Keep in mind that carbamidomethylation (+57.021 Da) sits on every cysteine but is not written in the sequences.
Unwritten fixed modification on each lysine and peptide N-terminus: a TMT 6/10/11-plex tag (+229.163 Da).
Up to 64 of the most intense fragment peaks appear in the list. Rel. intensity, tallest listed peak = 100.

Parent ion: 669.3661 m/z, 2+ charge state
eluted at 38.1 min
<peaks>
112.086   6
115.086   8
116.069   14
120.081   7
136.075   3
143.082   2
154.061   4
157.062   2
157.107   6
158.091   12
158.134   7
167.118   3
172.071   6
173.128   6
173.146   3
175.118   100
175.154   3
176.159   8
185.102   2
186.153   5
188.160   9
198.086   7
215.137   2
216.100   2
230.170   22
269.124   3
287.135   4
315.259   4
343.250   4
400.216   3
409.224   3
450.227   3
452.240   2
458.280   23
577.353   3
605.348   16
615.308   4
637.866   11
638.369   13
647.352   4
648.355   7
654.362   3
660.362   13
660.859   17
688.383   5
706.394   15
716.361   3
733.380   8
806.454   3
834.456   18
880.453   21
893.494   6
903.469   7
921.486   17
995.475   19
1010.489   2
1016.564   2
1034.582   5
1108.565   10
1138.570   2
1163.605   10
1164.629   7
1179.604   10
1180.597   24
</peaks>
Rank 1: LDFTQSLER, probability 99%
PTMs: only the fixed ones | Formula: C56[13C]4H97N14[15N]O19 | Precursor error: -1.0 ppm | Intensity explained: 64% | Bond coverage: 7 of 8 | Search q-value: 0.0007 | Precursor neutral mass: 1336.718 Da
Peak assignments:
<peaks>
112.086   6 imm(R-NH3)
115.086   8 ?
116.069   14 ?
120.081   7 imm(F)
136.075   3 ?
143.082   2 ?
154.061   4 ?
157.062   2 ?
157.107   6 y1-H2O
158.091   12 y1-NH3
158.134   7 ?
167.118   3 ?
172.071   6 ?
173.128   6 ?
173.146   3 ?
175.118   100 y1
175.154   3 ?
176.159   8 ?
185.102   2 ?
186.153   5 ?
188.160   9 ?
198.086   7 ?
215.137   2 ?
216.100   2 ?
230.170   22 whole tag
269.124   3 ?
287.135   4 y2-NH3
315.259   4 a1
343.250   4 b1
400.216   3 y3-NH3
409.224   3 ?
450.227   3 ?
452.240   2 ?
458.280   23 b2
577.353   3 a3
605.348   16 b3
615.308   4 y5-NH3
637.866   11 ?
638.369   13 ?
647.352   4 ?
648.355   7 ?
654.362   3 ?
660.362   13 p-H2O^2
660.859   17 p-H2O^2 iso1
688.383   5 b4-H2O
706.394   15 b4
716.361   3 y6-NH3
733.380   8 y6
806.454   3 a5
834.456   18 b5
880.453   21 y7
893.494   6 a6
903.469   7 b6-H2O
921.486   17 b6
995.475   19 y8
1010.489   2 ?
1016.564   2 b7-H2O
1034.582   5 ?
1108.565   10 ?
1138.570   2 ?
1163.605   10 b8
1164.629   7 ?
1179.604   10 ?
1180.597   24 ?
</peaks>

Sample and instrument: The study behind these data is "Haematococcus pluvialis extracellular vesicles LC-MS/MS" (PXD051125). Experimental condition: organism: Haematococcus pluvialis; material: extracellular vesicles from culture medium; treatment: high light (350 µmol/m2/s) and sodium acetate (45 mM) stress; extract: exosome protein extraction kit, tryptic peptides; method: TMT labelling, HPLC fractionation, LC-MS/MS. Protein cleavage by trypsin.